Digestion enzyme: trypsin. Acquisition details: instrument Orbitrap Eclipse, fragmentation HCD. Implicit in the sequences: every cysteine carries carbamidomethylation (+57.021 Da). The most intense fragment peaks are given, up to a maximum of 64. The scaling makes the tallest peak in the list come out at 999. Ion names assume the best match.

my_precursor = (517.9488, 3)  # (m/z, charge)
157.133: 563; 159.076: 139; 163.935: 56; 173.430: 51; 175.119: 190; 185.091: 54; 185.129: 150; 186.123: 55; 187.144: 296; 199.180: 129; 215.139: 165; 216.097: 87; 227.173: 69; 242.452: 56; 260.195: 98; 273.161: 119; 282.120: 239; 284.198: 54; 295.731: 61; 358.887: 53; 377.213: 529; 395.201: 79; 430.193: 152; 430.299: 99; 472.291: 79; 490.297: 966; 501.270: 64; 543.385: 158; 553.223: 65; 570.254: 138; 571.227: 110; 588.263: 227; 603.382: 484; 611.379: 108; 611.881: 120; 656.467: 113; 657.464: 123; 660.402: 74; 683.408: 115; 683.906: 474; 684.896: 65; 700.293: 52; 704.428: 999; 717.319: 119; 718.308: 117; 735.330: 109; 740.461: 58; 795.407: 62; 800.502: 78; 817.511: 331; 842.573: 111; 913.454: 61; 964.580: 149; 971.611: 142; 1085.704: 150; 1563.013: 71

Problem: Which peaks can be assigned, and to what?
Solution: 175.119 is y1 +R; 377.213 is y3 +TT; 490.297 is y4 +L; 603.382 is y5 +I; 704.428 is y6 +T; 817.511 is y7 +I; 964.580 is y8 +F; 159.076 is b2 +GT; 588.263 is b6; 735.330 is b7 +F; 472.291 is y4-H2O; 570.254 is b6-H2O; 717.319 is b7-H2O; 718.308 is b7-NH3; 187.144 is IT-CO internal; 199.180 is IL-CO internal; 215.139 is IT internal; 216.097 is TN internal; 227.173 is IL internal; 430.193 is DTNV internal

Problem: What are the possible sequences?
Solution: GTDTNVFITILTTR
Confidence: near certain

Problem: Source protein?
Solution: Annexin (Anxa1, G3I5L3), residues 215 to 228; the same sequence is also encoded elsewhere (other genes: 1).